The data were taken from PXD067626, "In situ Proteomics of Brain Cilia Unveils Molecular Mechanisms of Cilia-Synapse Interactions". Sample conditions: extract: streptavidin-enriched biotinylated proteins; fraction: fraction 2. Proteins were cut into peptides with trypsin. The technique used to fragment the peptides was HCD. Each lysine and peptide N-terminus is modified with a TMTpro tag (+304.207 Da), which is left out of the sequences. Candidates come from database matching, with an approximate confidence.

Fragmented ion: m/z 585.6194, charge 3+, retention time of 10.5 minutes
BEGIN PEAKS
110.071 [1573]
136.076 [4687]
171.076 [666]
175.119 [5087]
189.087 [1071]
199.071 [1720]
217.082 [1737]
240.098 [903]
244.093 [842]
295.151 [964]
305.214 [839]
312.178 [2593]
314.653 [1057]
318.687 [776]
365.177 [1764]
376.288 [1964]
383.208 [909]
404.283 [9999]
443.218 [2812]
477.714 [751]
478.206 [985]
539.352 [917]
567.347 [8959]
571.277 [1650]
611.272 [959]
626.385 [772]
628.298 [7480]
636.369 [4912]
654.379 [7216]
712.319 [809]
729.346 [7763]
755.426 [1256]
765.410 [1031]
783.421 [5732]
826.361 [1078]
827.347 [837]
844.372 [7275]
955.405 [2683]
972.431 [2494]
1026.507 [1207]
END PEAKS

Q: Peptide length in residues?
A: Peptide length = 12 residues.

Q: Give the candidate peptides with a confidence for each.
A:
#1 VYSEQDTGQMHR - secure

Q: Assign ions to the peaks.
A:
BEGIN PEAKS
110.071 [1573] [immonium H]
136.076 [4687] [immonium Y]
171.076 [666] [unassigned]
175.119 [5087] [y1]
189.087 [1071] [internal-SE-CO]
199.071 [1720] [internal-SE-H2O]
217.082 [1737] [internal-SE]
240.098 [903] [unassigned]
244.093 [842] [internal-QD]
295.151 [964] [y2-NH3]
305.214 [839] [whole tag]
312.178 [2593] [y2]
314.653 [1057] [y5^2]
318.687 [776] [unassigned]
365.177 [1764] [y6^2]
376.288 [1964] [a1]
383.208 [909] [unassigned]
404.283 [9999] [b1]
443.218 [2812] [y3]
477.714 [751] [y8-H2O^2]
478.206 [985] [y8-NH3^2]
539.352 [917] [a2]
567.347 [8959] [b2]
571.277 [1650] [y4]
611.272 [959] [y5-NH3]
626.385 [772] [a3]
628.298 [7480] [y5]
636.369 [4912] [b3-H2O]
654.379 [7216] [b3]
712.319 [809] [y6-NH3]
729.346 [7763] [y6]
755.426 [1256] [a4]
765.410 [1031] [b4-H2O]
783.421 [5732] [b4]
826.361 [1078] [y7-H2O]
827.347 [837] [y7-NH3]
844.372 [7275] [y7]
955.405 [2683] [y8-NH3]
972.431 [2494] [y8]
1026.507 [1207] [b6]
END PEAKS